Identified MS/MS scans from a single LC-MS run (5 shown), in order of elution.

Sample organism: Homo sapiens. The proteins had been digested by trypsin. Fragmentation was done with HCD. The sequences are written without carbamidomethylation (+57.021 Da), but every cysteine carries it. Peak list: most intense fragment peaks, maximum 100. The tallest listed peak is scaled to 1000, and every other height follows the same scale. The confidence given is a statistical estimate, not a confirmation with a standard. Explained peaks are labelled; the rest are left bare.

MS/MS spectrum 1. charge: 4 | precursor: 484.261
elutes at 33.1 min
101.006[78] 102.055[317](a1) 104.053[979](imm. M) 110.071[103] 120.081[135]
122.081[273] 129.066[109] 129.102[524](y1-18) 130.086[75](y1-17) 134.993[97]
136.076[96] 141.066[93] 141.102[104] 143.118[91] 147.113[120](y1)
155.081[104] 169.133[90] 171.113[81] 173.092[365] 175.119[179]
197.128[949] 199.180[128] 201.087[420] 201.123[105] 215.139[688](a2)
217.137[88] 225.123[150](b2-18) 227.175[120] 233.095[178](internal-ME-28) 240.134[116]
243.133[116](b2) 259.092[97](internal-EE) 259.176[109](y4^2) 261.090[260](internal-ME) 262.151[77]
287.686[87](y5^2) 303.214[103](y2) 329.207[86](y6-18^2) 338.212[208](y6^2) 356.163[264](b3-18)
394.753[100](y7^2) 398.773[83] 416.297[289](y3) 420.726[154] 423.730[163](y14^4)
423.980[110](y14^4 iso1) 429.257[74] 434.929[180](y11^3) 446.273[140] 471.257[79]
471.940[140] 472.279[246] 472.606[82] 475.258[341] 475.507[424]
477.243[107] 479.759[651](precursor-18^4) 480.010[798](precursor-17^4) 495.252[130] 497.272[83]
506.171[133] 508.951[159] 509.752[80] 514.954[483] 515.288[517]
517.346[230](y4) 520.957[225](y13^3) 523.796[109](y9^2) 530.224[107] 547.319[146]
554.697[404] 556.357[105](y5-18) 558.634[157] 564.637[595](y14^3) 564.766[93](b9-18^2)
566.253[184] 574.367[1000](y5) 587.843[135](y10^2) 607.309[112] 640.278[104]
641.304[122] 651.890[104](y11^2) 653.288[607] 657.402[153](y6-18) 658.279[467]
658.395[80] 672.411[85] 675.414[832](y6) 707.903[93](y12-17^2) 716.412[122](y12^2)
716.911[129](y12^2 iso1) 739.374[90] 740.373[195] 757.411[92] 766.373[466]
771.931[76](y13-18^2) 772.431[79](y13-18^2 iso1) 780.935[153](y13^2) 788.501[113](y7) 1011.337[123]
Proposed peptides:
1. ELMEEKKEEITGTLRK (confidence 0.99)
Calculated mass: 1933.0190 Da

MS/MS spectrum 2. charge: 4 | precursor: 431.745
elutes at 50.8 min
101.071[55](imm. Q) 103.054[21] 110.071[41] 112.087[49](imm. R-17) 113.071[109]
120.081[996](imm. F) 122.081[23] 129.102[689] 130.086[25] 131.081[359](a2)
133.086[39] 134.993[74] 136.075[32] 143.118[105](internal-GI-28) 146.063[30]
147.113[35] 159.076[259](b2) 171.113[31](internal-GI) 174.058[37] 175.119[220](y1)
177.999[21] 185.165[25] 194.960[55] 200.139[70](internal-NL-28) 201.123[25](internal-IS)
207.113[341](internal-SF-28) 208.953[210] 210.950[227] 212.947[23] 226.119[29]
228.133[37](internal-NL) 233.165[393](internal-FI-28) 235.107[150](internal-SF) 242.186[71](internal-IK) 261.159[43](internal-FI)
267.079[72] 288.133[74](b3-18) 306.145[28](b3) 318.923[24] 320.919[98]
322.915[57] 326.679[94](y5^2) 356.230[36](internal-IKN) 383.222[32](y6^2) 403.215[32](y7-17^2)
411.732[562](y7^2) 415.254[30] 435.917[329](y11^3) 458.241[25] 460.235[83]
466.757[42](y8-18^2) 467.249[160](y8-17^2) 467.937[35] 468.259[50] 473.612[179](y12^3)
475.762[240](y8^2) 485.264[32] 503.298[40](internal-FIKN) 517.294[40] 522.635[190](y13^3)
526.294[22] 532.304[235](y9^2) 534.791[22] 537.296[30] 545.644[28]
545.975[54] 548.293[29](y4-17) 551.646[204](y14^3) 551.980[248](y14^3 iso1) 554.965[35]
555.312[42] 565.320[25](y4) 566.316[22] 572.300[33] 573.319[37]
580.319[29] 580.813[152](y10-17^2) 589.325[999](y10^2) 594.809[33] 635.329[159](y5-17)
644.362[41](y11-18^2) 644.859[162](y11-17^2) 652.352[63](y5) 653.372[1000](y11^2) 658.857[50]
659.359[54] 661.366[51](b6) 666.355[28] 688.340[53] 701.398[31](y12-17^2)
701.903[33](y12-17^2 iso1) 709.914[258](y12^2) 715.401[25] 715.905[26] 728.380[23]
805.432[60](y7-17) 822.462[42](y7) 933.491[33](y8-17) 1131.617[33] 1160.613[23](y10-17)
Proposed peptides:
1. ASFIKNLQGISSFRR (confidence 0.99)
Calculated mass: 1722.9529 Da

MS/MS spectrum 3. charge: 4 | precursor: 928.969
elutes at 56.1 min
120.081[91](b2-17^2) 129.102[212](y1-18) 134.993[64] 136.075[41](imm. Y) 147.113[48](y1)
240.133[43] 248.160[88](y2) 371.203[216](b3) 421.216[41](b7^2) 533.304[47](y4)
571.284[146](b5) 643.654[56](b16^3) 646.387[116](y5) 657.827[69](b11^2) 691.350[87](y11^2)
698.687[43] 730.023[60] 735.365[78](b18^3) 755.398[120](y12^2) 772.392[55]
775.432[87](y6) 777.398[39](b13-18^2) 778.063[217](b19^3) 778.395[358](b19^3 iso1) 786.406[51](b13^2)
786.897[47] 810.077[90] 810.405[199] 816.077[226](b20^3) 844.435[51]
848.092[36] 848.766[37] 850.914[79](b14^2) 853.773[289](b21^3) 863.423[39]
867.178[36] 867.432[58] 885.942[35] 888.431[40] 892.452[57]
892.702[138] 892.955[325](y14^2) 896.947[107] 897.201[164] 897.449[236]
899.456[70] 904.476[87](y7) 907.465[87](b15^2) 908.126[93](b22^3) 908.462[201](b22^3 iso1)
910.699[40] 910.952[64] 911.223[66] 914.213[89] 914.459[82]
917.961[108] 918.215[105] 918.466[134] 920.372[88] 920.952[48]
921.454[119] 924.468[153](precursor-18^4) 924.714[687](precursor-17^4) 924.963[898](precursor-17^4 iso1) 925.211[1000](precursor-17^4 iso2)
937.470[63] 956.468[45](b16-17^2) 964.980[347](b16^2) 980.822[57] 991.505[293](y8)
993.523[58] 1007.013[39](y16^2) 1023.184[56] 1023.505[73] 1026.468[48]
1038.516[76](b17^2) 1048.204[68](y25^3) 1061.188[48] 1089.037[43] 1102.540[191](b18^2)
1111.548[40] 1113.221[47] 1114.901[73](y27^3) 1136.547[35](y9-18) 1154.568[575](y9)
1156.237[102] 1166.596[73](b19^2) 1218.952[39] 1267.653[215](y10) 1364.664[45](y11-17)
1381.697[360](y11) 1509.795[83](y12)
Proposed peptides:
1. RVDAENRLQTMKEELDFQKNIYSEELRETK (confidence 0.99)
Calculated mass: 3711.8526 Da

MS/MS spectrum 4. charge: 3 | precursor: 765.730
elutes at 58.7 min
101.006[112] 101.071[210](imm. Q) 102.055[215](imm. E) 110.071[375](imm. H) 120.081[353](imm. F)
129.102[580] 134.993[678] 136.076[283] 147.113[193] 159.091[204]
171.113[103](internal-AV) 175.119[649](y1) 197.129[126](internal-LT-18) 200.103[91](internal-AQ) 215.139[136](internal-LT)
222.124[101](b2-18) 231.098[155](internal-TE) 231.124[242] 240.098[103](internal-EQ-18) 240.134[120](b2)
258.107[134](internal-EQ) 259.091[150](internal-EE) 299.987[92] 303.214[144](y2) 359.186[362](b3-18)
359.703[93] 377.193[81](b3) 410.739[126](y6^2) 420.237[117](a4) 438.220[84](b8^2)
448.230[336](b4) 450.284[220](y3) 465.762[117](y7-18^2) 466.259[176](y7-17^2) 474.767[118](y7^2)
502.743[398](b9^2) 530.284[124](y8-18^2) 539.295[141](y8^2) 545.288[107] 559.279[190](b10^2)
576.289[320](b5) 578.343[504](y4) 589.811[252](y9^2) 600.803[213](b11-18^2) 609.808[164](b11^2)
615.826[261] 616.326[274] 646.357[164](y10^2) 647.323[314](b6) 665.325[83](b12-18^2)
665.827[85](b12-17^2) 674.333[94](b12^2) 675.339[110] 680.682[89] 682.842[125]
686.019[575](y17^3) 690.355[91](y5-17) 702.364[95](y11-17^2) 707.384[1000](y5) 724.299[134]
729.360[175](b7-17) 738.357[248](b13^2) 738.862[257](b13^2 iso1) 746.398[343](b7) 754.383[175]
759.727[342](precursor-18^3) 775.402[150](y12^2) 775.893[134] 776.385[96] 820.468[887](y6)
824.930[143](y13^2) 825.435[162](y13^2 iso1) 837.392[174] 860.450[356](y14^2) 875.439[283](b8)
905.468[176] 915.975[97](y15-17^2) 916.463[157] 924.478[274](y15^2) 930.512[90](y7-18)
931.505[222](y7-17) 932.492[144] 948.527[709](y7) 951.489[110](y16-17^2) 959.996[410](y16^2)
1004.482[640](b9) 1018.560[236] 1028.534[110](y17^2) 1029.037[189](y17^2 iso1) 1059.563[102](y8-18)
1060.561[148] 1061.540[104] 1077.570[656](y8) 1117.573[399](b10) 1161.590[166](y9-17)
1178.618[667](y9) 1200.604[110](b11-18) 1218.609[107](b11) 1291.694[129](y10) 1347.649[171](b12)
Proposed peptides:
1. [Gln->pyro-Glu]-QKHAQAVEELTEQLEQFKR (confidence 0.99)
Calculated mass: 2294.1655 Da

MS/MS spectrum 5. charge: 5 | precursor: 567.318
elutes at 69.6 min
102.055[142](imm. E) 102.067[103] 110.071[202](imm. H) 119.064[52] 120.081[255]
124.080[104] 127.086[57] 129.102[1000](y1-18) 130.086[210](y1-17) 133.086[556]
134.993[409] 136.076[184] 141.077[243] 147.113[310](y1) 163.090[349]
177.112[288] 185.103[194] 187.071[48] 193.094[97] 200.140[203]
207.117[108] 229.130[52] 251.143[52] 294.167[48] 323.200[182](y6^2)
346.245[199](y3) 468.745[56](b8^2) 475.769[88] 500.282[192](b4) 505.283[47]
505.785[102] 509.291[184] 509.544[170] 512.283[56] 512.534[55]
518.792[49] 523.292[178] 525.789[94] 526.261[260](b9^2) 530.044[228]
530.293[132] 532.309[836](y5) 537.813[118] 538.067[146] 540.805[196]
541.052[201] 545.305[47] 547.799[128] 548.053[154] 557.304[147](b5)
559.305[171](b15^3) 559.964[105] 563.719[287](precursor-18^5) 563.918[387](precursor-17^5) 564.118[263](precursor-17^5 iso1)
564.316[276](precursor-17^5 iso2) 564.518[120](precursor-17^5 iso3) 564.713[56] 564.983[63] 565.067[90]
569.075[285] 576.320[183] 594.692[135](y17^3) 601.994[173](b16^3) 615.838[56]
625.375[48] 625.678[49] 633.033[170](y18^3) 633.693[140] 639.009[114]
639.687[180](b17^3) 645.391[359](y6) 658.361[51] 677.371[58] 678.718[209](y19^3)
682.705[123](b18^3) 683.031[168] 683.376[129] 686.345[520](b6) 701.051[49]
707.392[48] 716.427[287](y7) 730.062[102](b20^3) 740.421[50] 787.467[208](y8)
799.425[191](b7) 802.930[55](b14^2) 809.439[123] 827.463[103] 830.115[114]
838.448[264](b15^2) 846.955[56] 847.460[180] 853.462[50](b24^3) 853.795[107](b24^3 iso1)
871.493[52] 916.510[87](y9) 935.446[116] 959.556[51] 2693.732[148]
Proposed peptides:
1. RTLEGELHDLRGQVAKLEAALGEAKK (confidence 0.99)
Calculated mass: 2831.5617 Da